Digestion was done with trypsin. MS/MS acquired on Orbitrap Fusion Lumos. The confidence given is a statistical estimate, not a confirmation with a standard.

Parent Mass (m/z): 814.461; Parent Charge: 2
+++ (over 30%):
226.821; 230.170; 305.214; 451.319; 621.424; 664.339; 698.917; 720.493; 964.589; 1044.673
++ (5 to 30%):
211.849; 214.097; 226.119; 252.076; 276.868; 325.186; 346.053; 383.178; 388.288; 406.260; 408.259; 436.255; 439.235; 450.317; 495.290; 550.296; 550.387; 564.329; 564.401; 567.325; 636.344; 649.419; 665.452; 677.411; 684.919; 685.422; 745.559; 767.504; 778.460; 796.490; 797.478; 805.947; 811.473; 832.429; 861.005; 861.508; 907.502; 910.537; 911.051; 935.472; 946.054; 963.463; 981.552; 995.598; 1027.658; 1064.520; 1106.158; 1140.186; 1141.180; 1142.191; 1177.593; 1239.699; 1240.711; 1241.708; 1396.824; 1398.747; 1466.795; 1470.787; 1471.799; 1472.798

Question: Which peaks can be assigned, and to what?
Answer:
* 451.319 = y(1)+
* 564.401 = y(2)+
* 665.452 = y(3)+
* 796.490 = y(4)+
* 964.589 = y(6)+
* 436.255 = b(1)+
* 550.296 = b(2)+
* 664.339 = b(3)+
* 832.429 = b(5)+
* 963.463 = b(6)+
* 1064.520 = b(7)+
* 1177.593 = b(8)+
* 408.259 = a(1)+
* 636.344 = a(3)+
* 935.472 = a(6)+
* 805.947 = prec-NH3++
* 305.214 = intact tag

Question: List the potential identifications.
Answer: [+304.2071]-MNNPAMTIK[+304.2071]
Match probability: 99%
Probable co-eluting peptide: [+304.2071]-TGTLTEGK[+304.2071]PQVVAVK[+304.2071] [z=3] - y(2)+ 550.387, b(3)+ 564.329, y(3)+ 621.424, b(4)+ 677.411, y(4)+ 720.493, b(5)+ 778.460, b(6)+ 907.502, y(7)+ 1044.673, b(8)+ 1396.824